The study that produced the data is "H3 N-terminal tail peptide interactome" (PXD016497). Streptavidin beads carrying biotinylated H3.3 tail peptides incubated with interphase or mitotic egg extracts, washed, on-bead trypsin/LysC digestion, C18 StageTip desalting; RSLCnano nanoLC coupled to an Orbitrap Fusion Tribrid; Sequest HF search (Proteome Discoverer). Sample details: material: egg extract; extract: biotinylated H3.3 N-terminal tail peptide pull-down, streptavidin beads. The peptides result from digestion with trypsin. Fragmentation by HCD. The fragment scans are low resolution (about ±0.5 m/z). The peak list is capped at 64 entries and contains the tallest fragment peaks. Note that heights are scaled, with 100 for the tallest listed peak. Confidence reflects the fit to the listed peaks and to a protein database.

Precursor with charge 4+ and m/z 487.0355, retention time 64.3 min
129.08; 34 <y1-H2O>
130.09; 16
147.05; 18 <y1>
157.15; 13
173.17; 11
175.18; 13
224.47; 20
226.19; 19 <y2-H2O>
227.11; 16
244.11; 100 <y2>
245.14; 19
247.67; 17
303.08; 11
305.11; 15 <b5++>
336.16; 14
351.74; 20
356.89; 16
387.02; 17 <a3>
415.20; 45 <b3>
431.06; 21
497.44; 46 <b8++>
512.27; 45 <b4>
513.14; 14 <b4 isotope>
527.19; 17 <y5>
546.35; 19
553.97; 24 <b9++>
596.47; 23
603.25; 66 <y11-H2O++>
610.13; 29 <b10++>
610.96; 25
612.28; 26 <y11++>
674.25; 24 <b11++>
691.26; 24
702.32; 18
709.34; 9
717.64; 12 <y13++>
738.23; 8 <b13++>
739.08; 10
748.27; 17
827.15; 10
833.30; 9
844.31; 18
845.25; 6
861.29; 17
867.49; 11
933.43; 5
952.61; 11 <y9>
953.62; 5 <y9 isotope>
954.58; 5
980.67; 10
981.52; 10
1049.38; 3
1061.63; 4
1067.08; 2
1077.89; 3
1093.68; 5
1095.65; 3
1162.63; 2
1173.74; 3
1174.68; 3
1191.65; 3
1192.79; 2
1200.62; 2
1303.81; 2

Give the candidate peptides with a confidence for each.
{"EREPPIDRIIQAGLIPK": 0.98}

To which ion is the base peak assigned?
You are looking at y2 at m/z 244.11, which corresponds to the last 2 residues (PK), charge 1+.

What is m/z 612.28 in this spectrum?
The annotation at m/z 612.28 is y11++, which stands for the last 11 residues (DRIIQAGLIPK), charge 2+.

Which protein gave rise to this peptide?
Importin subunit alpha (kpna2.L, Q7ZYI0), residues 104 to 120.